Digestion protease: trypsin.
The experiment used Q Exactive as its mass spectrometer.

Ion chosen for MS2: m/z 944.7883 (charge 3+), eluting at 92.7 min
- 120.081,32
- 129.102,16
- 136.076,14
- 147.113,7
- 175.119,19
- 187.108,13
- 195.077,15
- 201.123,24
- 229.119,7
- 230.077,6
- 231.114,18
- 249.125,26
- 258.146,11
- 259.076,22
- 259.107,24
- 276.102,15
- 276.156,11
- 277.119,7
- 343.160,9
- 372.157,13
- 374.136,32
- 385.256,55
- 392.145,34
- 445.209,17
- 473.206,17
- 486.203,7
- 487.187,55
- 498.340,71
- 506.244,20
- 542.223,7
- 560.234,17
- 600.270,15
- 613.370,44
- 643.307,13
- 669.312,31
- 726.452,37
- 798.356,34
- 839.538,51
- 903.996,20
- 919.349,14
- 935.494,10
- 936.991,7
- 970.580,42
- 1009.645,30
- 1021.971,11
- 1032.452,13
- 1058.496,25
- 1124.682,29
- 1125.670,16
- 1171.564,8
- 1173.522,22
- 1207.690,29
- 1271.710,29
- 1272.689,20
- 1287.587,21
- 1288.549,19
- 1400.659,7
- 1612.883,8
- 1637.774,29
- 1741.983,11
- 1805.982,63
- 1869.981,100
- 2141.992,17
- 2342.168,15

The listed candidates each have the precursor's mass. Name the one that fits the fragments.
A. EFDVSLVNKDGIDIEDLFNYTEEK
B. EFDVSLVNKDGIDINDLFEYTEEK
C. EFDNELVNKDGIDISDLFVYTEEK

B
b and y ions with a match: 12 for A, 16 for B and 6 for C.

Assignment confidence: 99%
Identified fragments: 120.081 [F immonium], 129.102 [y1-H2O], 136.076 [Y immonium], 147.113 [y1], 249.125 [a2], 258.146 [y2-H2O], 259.107 [b2-H2O], 276.156 [y2], 277.119 [b2], 343.160 [internal DIN], 374.136 [b3-H2O], 392.145 [b3], 473.206 [y7(2+)], 506.244 [y4], 560.234 [b5-H2O], 669.312 [y5], 798.356 [y6], 1021.971 [y17(2+)], 1058.496 [y8], 1171.564 [y20(2+)], 1173.522 [y9], 1287.587 [y10], 1400.659 [y11], 2141.992 [y18], 2342.168 [y20]
Probable second peptide in the scan: QM[Oxidation]LDIM[Oxidation]DGLLLDLPLR, charge 2, m/z 944.50; its peaks: 175.119 [y1], 276.102 [b2], 385.256 [y3], 498.340 [y4], 613.370 [y5], 726.452 [y6], 839.538 [y7], 1009.645 [y9], 1271.710 [y11]